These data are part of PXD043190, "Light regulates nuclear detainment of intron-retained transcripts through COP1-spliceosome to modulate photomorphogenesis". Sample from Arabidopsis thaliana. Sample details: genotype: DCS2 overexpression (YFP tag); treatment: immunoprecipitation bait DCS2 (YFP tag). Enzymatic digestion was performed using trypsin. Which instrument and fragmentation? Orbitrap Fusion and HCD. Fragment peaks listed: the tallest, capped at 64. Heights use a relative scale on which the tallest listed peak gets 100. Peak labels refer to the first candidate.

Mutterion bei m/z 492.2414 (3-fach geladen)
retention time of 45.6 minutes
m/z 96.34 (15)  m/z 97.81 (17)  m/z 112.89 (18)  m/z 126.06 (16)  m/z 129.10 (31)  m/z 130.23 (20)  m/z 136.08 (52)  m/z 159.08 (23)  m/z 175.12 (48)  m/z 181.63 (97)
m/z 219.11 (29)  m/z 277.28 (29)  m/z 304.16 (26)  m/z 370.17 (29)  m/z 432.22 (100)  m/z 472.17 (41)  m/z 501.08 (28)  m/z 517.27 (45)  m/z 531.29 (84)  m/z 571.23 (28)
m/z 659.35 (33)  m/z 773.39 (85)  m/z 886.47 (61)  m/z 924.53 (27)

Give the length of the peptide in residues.
It has 13 residues.

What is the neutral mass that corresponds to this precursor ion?
The value is 1473.702 Da, the product of (m/z − 1.00728) and 3.

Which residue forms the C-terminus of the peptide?
It is arginine (R).

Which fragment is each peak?
ion	m/z
b2	159.08
y1	175.12
y2	304.16
y3	432.22
b5-H2O	472.17
y4	531.29
b6-H2O	571.23
y5	659.35
y6	773.39
y7	886.47

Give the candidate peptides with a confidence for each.
1. ASDSEVLNQVQER	0.99

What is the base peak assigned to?
That's y3 at m/z 432.22, in other words the last 3 residues (QER), charge 1+.

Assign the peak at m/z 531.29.
m/z 531.29 = y4; the last 4 residues (VQER), charge 1+.

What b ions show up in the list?
b2.